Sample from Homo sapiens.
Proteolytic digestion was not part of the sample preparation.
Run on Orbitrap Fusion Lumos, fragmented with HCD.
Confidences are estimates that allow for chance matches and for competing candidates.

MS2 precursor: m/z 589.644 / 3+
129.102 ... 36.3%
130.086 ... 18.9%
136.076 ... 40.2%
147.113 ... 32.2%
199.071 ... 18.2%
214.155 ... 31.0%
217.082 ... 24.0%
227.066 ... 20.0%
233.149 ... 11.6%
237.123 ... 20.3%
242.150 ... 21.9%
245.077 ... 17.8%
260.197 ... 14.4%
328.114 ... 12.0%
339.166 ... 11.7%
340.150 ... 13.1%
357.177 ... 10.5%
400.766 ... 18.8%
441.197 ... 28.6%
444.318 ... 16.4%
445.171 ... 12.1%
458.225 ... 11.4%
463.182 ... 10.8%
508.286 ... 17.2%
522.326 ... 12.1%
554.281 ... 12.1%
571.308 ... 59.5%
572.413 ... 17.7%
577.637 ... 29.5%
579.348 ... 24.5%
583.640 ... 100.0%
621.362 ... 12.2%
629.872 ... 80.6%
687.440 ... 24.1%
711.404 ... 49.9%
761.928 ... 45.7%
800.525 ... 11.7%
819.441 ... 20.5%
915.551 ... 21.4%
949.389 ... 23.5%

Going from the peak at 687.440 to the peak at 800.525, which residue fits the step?
Difference 113.085, in line with leucine or isoleucine (L/I) (residue mass 113.084).

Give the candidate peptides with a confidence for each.
1) EDTYTNKDLDKALLK (99%)

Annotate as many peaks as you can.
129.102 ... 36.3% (y1-H2O)
130.086 ... 18.9% (y1-NH3)
136.076 ... 40.2% (immonium Y)
147.113 ... 32.2% (y1)
199.071 ... 18.2% (?)
214.155 ... 31.0% (?)
217.082 ... 24.0% (a2)
227.066 ... 20.0% (b2-H2O)
233.149 ... 11.6% (?)
237.123 ... 20.3% (?)
242.150 ... 21.9% (?)
245.077 ... 17.8% (b2)
260.197 ... 14.4% (y2)
328.114 ... 12.0% (b3-H2O)
339.166 ... 11.7% (?)
340.150 ... 13.1% (?)
357.177 ... 10.5% (?)
400.766 ... 18.8% (y7^2)
441.197 ... 28.6% (?)
444.318 ... 16.4% (y4)
445.171 ... 12.1% (?)
458.225 ... 11.4% (?)
463.182 ... 10.8% (?)
508.286 ... 17.2% (y13^3)
522.326 ... 12.1% (y9^2)
554.281 ... 12.1% (?)
571.308 ... 59.5% (?)
572.413 ... 17.7% (y5)
577.637 ... 29.5% (?)
579.348 ... 24.5% (y10^2)
583.640 ... 100.0% (precursor-H2O^3)
621.362 ... 12.2% (y11-NH3^2)
629.872 ... 80.6% (y11^2)
687.440 ... 24.1% (y6)
711.404 ... 49.9% (y12^2)
761.928 ... 45.7% (y13^2)
800.525 ... 11.7% (y7)
819.441 ... 20.5% (y14^2)
915.551 ... 21.4% (y8)
949.389 ... 23.5% (b8-H2O)